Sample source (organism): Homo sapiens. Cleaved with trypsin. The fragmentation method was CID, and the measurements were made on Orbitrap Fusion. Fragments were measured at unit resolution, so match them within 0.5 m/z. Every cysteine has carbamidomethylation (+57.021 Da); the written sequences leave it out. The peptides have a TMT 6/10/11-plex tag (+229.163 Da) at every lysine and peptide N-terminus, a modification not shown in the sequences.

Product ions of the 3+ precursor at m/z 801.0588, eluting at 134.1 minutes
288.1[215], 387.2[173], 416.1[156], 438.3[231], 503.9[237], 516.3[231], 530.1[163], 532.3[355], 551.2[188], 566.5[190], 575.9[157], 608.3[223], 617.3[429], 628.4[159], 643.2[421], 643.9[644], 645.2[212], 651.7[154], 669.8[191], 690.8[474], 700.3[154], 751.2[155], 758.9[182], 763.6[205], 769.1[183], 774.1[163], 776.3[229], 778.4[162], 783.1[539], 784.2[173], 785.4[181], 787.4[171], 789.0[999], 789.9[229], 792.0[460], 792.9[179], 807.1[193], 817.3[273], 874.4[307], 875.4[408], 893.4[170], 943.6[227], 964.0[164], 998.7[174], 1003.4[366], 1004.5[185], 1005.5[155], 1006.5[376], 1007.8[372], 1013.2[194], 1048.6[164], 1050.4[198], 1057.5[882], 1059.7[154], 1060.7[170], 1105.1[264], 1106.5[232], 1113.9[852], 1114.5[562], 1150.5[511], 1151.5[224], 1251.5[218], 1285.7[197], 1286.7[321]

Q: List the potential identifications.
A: SVTQMVMGSTFEDDQEVIR
ID confidence: confident, 99%
Other contenders: none in contention

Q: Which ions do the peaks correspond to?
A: 288.1 [y2] | 387.2 [y3] | 416.1 [b2] | 516.3 [y4] | 575.9 [y9 2+ or b9 2+] | 645.2 [b4] | 669.8 [y11 2+] | 690.8 [b11-H2O 2+] | 700.3 [b11 2+] | 776.3 [b5] | 874.4 [y7] | 875.4 [b6] | 943.6 [b15 2+] | 1003.4 [y8] | 1004.5 [y8 isotope] | 1006.5 [b7] | 1007.8 [b16 2+] | 1048.6 [b17-H2O 2+] | 1057.5 [b17 2+] | 1105.1 [b18-H2O 2+] | 1113.9 [b18 2+] | 1150.5 [y9 or b9] | 1251.5 [y10 or b10]

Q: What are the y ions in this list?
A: y2, y3, y4, y7, y8 and y11.

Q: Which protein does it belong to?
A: Cytochrome P450 20A1 (CYP20A1, Q6UW02), residues 175 to 193.

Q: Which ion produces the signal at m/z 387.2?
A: Assignment for m/z 387.2: y3, i.e. the last 3 residues (VIR), charge 1+.